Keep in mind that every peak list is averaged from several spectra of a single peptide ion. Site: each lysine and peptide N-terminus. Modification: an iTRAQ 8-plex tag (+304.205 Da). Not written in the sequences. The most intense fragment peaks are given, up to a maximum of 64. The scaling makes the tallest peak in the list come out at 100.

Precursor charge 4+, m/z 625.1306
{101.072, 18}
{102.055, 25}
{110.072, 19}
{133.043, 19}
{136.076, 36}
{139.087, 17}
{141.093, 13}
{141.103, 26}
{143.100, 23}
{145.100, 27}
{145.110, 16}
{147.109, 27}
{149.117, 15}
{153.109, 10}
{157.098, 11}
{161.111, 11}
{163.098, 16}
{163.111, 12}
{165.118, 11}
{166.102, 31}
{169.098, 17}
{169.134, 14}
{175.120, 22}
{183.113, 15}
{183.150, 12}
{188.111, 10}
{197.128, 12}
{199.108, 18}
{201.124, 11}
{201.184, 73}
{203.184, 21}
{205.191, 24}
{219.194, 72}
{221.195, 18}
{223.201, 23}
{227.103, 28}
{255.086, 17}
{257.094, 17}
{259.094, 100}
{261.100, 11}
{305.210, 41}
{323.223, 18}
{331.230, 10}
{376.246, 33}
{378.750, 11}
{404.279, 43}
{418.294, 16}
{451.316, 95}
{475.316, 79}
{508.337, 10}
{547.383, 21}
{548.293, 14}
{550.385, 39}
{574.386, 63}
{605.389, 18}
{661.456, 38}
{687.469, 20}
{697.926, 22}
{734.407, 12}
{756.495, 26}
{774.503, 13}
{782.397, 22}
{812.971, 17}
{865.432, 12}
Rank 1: VAVLSVTEGEDKPLK (near certain)
Mods: only the fixed ones
Chemical formula: C91[13C]21H193N26[15N]3O33
Taxon: Escherichia coli
Fragment annotation: 102.055 is immonium E, 305.210 is tag ion, 331.230 is y3²⁺, 404.279 is b1, 451.316 is y1, 475.316 is b2, 547.383 is y4²⁺, 574.386 is b3, 661.456 is y3, 687.469 is b4, 697.926 is y7²⁺, 734.407 is int GEDK, 756.495 is b5-H2O, 774.503 is b5, 812.971 is y9²⁺

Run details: The sample derives from Escherichia coli. Peptide fragmentation: HCD.